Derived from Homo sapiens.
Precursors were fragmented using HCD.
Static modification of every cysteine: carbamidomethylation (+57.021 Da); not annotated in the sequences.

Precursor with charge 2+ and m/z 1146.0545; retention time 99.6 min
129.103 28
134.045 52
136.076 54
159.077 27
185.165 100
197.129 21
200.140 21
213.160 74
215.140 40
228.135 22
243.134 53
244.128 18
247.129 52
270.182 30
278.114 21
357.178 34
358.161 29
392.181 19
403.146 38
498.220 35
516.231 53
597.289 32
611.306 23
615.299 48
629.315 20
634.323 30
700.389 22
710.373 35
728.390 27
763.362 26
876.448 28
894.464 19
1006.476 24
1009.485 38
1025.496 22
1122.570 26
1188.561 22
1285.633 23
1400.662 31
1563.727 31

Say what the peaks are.
134.045  y1
136.076  immonium Y
159.077  int(GT)
185.165  a2
200.140  int(NI-CO)
213.160  b2
215.140  int(IE-CO)
228.135  int(NI)
243.134  int(IE)
244.128  int(DK)
247.129  y2
270.182  b3
278.114  int(YN)
357.178  int(NIE)
358.161  y3-H2O
392.181  int(DLY)
403.146  int(GTED)
597.289  b6-H2O
615.299  b6
700.389  a7
710.373  b7-H2O
728.390  b7
876.448  y7-H2O
894.464  y7
1006.476  b9
1009.485  y8
1122.570  y9
1285.633  y10
1400.662  y11
1563.727  y12

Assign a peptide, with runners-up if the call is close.
VLGTEDLYDYIDKYNIELD
How sure: 99%

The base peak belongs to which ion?
The signal at m/z 185.165 is annotated a2: the first 2 residues (VL), charge 1+, minus CO.